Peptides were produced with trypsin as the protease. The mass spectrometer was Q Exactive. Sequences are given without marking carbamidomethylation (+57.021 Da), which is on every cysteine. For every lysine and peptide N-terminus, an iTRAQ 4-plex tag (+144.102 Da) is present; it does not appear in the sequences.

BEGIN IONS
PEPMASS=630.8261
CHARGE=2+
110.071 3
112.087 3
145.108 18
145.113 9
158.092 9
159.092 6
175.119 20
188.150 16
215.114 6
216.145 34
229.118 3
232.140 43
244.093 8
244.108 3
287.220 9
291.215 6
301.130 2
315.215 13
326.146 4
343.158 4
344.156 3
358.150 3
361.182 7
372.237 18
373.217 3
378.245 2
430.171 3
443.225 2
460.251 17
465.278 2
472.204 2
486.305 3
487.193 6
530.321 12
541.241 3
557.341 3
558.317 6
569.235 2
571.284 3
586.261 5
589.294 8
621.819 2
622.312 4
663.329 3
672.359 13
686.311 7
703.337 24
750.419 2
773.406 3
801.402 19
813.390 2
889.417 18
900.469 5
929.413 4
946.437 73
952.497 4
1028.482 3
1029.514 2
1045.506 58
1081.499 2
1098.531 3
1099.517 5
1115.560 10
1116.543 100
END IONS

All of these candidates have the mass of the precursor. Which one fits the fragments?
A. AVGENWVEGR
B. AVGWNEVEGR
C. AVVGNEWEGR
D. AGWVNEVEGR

Answer: B
The matched b and y ions number 13 for A, 17 for B, 9 for C and 13 for D.

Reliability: 0.99
Ion assignments: {"y8": 946.437, "y9": 1045.506, "y2": 232.140, "b1": 216.145, "y6": 703.337, "y1": 175.119, "b6": 801.402, "tag ion": 145.108, "b3": 372.237, "y7": 889.417, "y4": 460.251, "a1": 188.150, "b5": 672.359, "b2": 315.215, "a4": 530.321, "y1-NH3": 158.092, "a2": 287.220, "int. NE": 244.093, "y5": 589.294, "y6-NH3": 686.311, "y3": 361.182, "W immonium": 159.092, "int. GWNE": 487.193, "b4": 558.317, "y2-NH3": 215.114, "b7": 900.469, "y8-NH3": 929.413, "precursor-NH3 2+": 622.312, "int. GWN": 358.150, "int. GW": 244.108, "a6": 773.406, "int. WNE": 430.171, "y3-NH3": 344.156, "y9-NH3": 1028.482, "y5-H2O": 571.284, "int. EV": 229.118, "R-NH3 immonium": 112.087, "b8": 1029.514, "int. WN": 301.130, "precursor-H2O 2+": 621.819, "y4-NH3": 443.225, "int. NEVE": 472.204}